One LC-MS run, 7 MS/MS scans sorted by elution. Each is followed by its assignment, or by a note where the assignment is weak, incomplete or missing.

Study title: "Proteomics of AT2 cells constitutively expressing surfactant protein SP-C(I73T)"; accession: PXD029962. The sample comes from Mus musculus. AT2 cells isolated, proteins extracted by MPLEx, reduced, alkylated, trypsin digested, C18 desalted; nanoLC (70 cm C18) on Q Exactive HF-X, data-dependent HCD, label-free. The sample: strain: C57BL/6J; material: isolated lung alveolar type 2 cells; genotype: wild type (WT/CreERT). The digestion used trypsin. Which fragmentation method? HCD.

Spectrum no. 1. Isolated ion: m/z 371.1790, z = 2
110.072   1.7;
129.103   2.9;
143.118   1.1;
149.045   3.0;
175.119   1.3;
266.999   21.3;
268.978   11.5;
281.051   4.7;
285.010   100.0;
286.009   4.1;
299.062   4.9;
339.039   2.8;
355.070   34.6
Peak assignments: 129.103: y1-H2O, 110.072: immonium H
Top candidate: PSHDASK (50%)

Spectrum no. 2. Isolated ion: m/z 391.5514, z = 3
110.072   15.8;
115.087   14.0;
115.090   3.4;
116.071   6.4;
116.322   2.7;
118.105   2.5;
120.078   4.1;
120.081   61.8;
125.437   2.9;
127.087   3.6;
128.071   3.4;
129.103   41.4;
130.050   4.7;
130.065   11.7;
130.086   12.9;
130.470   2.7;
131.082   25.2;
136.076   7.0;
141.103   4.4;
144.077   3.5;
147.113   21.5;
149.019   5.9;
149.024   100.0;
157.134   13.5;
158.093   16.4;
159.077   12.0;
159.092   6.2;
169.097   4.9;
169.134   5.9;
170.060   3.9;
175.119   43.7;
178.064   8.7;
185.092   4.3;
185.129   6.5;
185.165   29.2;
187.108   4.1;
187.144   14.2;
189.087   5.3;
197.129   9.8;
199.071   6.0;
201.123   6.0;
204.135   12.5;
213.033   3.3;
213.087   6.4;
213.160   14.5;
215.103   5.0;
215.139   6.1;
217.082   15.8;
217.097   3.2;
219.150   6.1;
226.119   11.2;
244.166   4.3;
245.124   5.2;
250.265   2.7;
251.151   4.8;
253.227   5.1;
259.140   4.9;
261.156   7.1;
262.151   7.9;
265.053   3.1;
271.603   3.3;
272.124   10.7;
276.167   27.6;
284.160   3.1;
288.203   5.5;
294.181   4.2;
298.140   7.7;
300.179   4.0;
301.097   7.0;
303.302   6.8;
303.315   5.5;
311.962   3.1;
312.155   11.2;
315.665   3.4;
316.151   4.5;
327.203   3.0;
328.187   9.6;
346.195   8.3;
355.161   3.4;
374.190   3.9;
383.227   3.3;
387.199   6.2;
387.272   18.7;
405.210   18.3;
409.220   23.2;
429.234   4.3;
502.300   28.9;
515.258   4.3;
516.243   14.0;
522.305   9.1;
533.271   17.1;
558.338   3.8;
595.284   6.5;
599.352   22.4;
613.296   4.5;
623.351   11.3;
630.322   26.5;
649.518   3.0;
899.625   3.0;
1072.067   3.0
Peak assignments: 175.119: y1 +R, 276.167: y2 +T, 405.210: y3 +E, 533.271: y4 +Q, 630.322: y5 +P, 315.665: y5 2+, 213.160: b2 +LV, 328.187: b3 +D, 429.234: b4 +T, 158.093: y1-NH3, 259.140: y2-NH3, 387.199: y3-H2O, 515.258: y4-H2O, 516.243: y4-NH3, 613.296: y5-NH3, 185.165: a2, 298.140: VDT-H2O internal, 316.151: VDT internal, 355.161: PQE internal
Top candidate: LVDTLPQETR selected as M+1 (99%)
PTMs: none
Theoretical neutral mass: 1170.6245 Da
Backbone bonds with an ion: 8 of 9
Source protein: Uteroglobin (Scgb1a1, Q06318)
Residues: 65-74
Taxon: Mus musculus

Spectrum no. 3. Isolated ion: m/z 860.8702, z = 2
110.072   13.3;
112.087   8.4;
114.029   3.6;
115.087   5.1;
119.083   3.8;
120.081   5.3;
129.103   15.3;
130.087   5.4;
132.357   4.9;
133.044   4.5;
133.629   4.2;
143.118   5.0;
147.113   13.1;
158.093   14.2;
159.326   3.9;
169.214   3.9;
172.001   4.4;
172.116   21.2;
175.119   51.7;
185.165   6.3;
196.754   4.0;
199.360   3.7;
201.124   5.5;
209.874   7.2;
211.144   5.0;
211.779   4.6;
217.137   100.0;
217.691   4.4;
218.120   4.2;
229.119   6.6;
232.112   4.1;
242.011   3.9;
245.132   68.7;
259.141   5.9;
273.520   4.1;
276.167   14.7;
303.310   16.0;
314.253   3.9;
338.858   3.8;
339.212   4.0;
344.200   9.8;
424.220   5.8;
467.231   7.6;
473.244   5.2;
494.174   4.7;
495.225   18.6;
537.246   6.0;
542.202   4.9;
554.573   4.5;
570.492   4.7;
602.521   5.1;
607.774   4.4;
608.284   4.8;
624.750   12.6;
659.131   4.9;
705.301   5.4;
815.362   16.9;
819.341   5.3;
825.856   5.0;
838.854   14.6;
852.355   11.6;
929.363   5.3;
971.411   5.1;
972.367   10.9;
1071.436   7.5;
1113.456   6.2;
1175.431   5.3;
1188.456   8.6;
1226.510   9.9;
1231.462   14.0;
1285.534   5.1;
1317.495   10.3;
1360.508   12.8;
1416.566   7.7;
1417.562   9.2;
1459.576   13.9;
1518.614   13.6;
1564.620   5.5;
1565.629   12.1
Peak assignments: 175.119: y1 +R, 276.167: y2 +T, 537.246: y4 +TC[Carbamidomethyl], 608.284: y5 +A, 1226.510: y10, 245.132: b2 +MI, 344.200: b3 +V, 495.225: b4 +E[Cation:Na], 1113.456: b9, 1285.534: b11 +AT, 158.093: y1-NH3, 259.141: y2-NH3, 705.301: y6-NH3, 819.341: y7-NH3, 1360.508: y11-NH3, 1459.576: y12-NH3, 217.137: a2, 467.231: a4, 852.355: p-NH3 2+, 112.087: immonium R-NH3, 133.044: immonium C(cam)
Top candidate: MIVEC[Carbamidomethyl]VMNNATC[Carbamidomethyl]TR + a sodium ion in place of a proton (+21.982 Da) (site open) (90%)
Source protein: Fatty acid-binding protein 5 (Fabp5, Q05816)
Residues: 116-129
Taxon: Mus musculus

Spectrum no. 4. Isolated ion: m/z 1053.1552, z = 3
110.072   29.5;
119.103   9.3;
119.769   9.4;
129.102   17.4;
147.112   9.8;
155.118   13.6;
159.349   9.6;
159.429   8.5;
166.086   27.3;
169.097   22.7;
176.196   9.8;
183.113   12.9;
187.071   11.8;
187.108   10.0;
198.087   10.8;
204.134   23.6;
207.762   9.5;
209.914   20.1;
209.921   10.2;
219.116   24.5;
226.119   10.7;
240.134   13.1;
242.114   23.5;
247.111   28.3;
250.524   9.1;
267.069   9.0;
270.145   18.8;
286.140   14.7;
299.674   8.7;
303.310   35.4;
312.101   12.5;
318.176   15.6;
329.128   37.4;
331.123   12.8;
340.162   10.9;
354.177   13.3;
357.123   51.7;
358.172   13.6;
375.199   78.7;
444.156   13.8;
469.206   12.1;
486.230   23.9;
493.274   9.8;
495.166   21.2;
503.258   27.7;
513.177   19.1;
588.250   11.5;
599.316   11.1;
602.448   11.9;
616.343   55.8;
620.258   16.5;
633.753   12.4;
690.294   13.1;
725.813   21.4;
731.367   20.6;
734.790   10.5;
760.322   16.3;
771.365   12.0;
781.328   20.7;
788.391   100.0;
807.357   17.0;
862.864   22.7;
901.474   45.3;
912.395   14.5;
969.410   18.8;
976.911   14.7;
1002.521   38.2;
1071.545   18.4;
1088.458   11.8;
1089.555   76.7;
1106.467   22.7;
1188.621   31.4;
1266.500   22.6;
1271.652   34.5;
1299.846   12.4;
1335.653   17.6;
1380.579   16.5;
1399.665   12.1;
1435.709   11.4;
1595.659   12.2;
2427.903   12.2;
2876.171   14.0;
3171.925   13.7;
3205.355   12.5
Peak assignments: 147.112: y1 +K, 204.134: y2 +G, 318.176: y3 +N, 375.199: y4 +G, 503.258: y5 +Q, 616.343: y6 +L, 731.367: y7 +D, 788.391: y8 +G, 901.474: y9 +L, 1002.521: y10 +T, 1089.555: y11 +S, 1188.621: y12 +V, 1335.653: y13 +M[Oxidation], 357.123: b3 +C[Carbamidomethyl]N[Ammonia-loss]V, 444.156: b4 +S, 781.328: b7 +SLH, 969.410: b9 +TS, 1106.467: b10 +H, 1266.500: b11 +C[Carbamidomethyl], 633.753: b11 2+, 690.294: b12 2+ +L, 725.813: b13 2+ +A, 129.102: y1-H2O, 187.108: y2-NH3, 358.172: y4-NH3, 486.230: y5-NH3, 599.316: y6-NH3, 771.365: y8-NH3, 1071.545: y11-H2O, 1271.652: y13-CH4SO, 513.177: b5-H2O, 1088.458: b10-H2O, 760.322: b14-H2O 2+, 329.128: a3, 187.071: GE internal, 219.116: VM[Oxidation]-CO internal, 247.111: VM[Oxidation] internal, 286.140: GEV internal, 110.072: immonium H
Top candidate: C[Carbamidomethyl]N[Ammonia-loss]VSSLHTSHC[Carbamidomethyl]LASGEVM[Oxidation]VSTLGDLQGNGK (75%)

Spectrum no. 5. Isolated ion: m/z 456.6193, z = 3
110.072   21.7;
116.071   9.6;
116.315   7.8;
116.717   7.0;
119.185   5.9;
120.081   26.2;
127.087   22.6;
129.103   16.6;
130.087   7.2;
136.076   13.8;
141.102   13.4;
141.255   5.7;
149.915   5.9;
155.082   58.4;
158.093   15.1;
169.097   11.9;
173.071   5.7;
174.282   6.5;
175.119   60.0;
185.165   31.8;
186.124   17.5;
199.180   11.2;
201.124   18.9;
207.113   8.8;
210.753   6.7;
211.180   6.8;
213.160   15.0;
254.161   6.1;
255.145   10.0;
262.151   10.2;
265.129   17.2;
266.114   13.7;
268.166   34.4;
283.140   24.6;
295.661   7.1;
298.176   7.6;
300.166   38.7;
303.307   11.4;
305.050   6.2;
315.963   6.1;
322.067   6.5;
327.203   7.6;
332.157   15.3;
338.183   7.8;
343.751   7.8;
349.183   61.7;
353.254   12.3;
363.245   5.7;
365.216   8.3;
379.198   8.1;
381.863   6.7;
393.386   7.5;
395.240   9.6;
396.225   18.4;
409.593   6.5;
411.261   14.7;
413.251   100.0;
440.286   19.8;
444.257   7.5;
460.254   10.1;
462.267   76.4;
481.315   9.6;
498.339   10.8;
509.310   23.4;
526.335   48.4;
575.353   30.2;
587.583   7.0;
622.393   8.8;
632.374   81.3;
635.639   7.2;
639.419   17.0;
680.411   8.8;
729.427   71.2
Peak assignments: 175.119: y1 +R, 262.151: y2 +S, 349.183: y3 +S, 462.267: y4 +I, 575.353: y5 +L, 632.374: y6 +G, 729.427: y7 +P, 365.216: y7 2+, 300.166: b2 +NK[Carbamidomethyl], 413.251: b3 +L, 526.335: b4 +I, 639.419: b5 +L, 158.093: y1-NH3, 332.157: y3-NH3, 444.257: y4-H2O, 283.140: b2-NH3, 395.240: b3-H2O, 396.225: b3-NH3, 509.310: b4-NH3, 622.393: b5-NH3, 498.339: a4, 127.087: PG-CO internal, 155.082: PG internal, 201.124: IS internal, 268.166: LPG internal
Top candidate: NK[Carbamidomethyl]LILPGLISSR (50%); else [Carbamidomethyl]-NKLILPGLISSR (20%)

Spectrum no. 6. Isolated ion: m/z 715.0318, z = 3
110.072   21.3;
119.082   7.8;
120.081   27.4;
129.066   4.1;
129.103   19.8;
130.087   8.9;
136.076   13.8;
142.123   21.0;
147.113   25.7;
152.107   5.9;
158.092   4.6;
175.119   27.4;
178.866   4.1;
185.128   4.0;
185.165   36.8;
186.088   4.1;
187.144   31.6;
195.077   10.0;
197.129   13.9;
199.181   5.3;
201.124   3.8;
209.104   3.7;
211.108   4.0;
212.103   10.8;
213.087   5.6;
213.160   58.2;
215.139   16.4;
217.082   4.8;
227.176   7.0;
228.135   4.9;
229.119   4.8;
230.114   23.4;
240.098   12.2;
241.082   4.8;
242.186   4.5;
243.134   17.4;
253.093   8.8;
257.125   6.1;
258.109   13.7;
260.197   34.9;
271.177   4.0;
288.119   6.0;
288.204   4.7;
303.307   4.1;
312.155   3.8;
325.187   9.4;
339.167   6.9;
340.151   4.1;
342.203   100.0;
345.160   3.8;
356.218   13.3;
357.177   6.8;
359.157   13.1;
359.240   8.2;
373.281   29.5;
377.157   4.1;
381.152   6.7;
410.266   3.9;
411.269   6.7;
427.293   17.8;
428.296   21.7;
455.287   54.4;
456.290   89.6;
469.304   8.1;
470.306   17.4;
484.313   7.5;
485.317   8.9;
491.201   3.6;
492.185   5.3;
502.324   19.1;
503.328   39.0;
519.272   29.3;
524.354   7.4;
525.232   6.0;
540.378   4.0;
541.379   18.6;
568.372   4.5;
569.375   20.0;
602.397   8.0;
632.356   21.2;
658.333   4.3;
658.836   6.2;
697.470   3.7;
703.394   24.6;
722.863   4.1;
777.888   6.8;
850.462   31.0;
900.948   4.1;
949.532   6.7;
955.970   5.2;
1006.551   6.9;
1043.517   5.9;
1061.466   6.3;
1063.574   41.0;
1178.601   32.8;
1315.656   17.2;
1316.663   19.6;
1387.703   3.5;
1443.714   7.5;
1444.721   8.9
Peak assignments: 175.119: y1 +R, 288.204: y2 +L, 359.240: y3 +A, 519.272: y4 +C[Carbamidomethyl], 632.356: y5 +L, 703.394: y6 +A, 850.462: y7 +F, 949.532: y8 +V, 1006.551: y9 +G, 1063.574: y10 +G, 1178.601: y11 +D, 1315.656: y12 +H, 658.333: y12 2+, 1443.714: y14 +GA, 215.139: b2 +IT, 158.092: y1-NH3, 271.177: y2-NH3, 955.970: y18-NH3 2+, 197.129: b2-H2O, 325.187: b3-H2O, 187.144: a2, 257.125: QGA internal, 339.167: QEV-H2O internal, 345.160: ALC[Carbamidomethyl] internal, 357.177: QEV internal, 359.157: TQE internal, 381.152: GAHD internal, 110.072: immonium H, 120.081: immonium F, 658.836: y12 2+ M+1, 1316.663: y12 M+1, 1444.721: y14 M+1
Top candidate: ITQEVQGAHDGGVFALC[Carbamidomethyl]ALR selected as M+1 (85%); else ITQEVQ[Deamidated]GAHDGGVFALC[Carbamidomethyl]ALR (5%)
PTMs: carbamidomethylation on C17
Theoretical neutral mass: 2141.0688 Da
Backbone bonds with an ion: 14 of 19
Source protein: Echinoderm microtubule-associated protein-like 2 (Eml2, Q7TNG5)
Residues: 285-304
Taxon: Mus musculus

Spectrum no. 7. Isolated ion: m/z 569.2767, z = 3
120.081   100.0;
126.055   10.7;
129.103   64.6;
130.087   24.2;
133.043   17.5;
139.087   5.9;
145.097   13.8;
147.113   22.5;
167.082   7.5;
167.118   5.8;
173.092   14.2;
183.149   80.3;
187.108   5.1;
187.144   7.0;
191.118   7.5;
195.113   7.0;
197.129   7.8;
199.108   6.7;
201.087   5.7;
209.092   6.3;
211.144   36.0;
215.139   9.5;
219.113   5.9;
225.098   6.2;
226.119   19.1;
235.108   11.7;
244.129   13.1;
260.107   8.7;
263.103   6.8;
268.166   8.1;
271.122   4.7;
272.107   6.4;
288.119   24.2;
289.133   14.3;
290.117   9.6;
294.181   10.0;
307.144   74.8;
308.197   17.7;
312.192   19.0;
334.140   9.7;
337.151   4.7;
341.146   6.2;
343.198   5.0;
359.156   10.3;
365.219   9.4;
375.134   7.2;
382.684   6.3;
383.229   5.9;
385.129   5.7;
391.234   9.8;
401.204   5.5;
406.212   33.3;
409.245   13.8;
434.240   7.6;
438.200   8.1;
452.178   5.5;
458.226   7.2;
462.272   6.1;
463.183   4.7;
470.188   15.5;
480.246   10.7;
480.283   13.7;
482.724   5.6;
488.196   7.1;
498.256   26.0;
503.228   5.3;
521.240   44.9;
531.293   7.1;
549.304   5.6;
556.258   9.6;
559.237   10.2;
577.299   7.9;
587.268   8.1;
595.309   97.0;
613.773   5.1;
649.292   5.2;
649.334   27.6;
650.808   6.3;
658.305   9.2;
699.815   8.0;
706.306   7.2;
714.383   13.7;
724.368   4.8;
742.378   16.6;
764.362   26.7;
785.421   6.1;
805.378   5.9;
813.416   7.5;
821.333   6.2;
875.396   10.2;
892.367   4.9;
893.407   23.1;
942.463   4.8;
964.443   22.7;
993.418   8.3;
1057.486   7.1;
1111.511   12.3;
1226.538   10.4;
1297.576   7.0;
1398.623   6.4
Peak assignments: 147.113: y1 +K, 307.144: y2 +C[Carbamidomethyl], 406.212: y3 +V, 521.240: y4 +D, 649.334: y5 +K, 764.362: y6 +D, 382.684: y6 2+, 893.407: y7 +E, 964.443: y8 +A, 482.724: y8 2+, 1111.511: y9 +F, 556.258: y9 2+, 1226.538: y10 +D, 613.773: y10 2+, 1297.576: y11 +A, 649.292: y11 2+, 1398.623: y12 +T, 699.815: y12 2+, 195.113: b2 +PP, 308.197: b3 +L, 409.245: b4 +T, 480.283: b5 +A, 595.309: b6 +D, 742.378: b7 +F, 813.416: b8 +A, 942.463: b9 +E, 1057.486: b10 +D, 650.808: b12 2+ +KD, 129.103: y1-H2O, 130.087: y1-NH3, 289.133: y2-H2O, 290.117: y2-NH3, 503.228: y4-H2O, 875.396: y7-H2O, 438.200: y7-H2O 2+, 391.234: b4-H2O, 462.272: b5-H2O, 577.299: b6-H2O, 724.368: b7-H2O, 167.118: a2, 714.383: a7, 785.421: a8, 145.097: TA-CO internal, 173.092: TA internal, 183.149: PL-CO internal, 187.144: LT-CO internal, 191.118: FA-CO internal, 197.129: LT-H2O internal, 201.087: AE internal, 211.144: PL internal, 215.139: LT internal, 219.113: FA internal, 235.108: DF-CO internal, 244.129: DK internal, 260.107: VC[Carbamidomethyl] internal, 263.103: DF internal, 288.119: TAD internal, 294.181: PLT-H2O internal, 312.192: PLT internal, 334.140: ADF internal, 343.198: KDV internal, 359.156: DKD internal, 375.134: DVC[Carbamidomethyl] internal, 383.229: PLTA internal, 401.204: LTAD internal, 458.226: DKDV internal, 463.183: DFAE internal, 488.196: EDKD internal, 498.256: PLTAD internal, 120.081: immonium F, 133.043: immonium C(cam)
Top candidate: PPLTADFAEDKDVC[Carbamidomethyl]K (99%)
PTMs: carbamidomethylation on C14
Theoretical neutral mass: 1704.8029 Da
Error: +3.2 ppm
Backbone bonds with an ion: 13 of 14
Source protein: Albumin (ALB, P02769)
Residues: 326-340
Taxon: Bos taurus